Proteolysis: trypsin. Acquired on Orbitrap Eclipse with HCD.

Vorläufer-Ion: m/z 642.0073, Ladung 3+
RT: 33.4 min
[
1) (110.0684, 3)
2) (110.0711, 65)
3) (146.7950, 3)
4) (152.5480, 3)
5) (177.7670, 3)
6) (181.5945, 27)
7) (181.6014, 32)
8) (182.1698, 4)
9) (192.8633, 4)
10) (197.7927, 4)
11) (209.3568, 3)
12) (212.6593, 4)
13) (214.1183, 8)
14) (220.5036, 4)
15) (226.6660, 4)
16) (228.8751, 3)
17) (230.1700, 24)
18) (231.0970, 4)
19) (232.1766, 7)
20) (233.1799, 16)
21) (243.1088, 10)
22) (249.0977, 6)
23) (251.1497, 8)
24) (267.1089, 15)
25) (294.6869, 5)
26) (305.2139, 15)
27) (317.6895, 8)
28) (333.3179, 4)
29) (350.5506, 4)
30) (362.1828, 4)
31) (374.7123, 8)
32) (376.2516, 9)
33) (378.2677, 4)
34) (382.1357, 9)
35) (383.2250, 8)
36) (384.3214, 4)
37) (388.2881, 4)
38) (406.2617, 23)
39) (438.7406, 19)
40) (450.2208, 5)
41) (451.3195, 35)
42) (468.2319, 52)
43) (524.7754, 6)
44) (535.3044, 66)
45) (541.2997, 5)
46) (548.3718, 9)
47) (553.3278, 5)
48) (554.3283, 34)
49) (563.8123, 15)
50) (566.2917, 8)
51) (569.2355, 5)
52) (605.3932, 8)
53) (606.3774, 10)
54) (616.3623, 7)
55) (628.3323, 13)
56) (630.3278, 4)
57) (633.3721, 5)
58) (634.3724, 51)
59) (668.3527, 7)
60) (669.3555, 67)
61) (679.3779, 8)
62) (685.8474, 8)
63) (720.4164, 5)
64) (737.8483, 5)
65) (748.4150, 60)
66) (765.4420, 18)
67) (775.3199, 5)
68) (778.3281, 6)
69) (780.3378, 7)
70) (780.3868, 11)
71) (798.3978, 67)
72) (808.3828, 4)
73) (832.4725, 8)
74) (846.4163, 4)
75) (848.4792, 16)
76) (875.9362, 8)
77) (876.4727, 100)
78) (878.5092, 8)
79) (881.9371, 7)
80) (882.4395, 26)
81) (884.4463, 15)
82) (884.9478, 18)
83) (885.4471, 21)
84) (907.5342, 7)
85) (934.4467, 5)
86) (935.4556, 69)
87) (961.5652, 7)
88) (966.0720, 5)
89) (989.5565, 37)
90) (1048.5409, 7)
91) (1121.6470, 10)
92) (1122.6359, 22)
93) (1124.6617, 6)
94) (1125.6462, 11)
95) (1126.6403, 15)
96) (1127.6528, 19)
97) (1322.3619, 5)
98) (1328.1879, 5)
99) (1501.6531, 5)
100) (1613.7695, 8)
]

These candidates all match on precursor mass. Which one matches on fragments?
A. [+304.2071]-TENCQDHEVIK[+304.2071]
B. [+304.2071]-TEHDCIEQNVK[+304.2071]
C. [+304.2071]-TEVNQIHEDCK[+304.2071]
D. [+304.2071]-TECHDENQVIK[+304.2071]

(C)
Counting the matched b and y ions gives 3 for A, 3 for B, 17 for C and 3 for D.

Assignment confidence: near certain, 99%
Peak identities:
876.4727  b5
935.4556  y5
798.3978  y4
669.3555  y3
535.3044  b2
110.0711  imm(H)
748.4150  b4
468.2319  y5 2+
634.3724  b3
989.5565  b6
451.3195  y1
554.3283  y2
406.2617  b1
848.4792  a5
305.2139  tag ion
267.1089  int HE
563.8123  b7 2+
628.3323  b8 2+
780.3868  y4-H2O
243.1088  int NQ
606.3774  a3
382.1357  int HED
685.8474  b9 2+
214.1183  int VN
251.1497  int IH
1048.5409  y6
961.5652  a6
616.3623  b3-H2O
249.0977  int HE-H2O
524.7754  y6 2+
720.4164  a4
378.2677  a1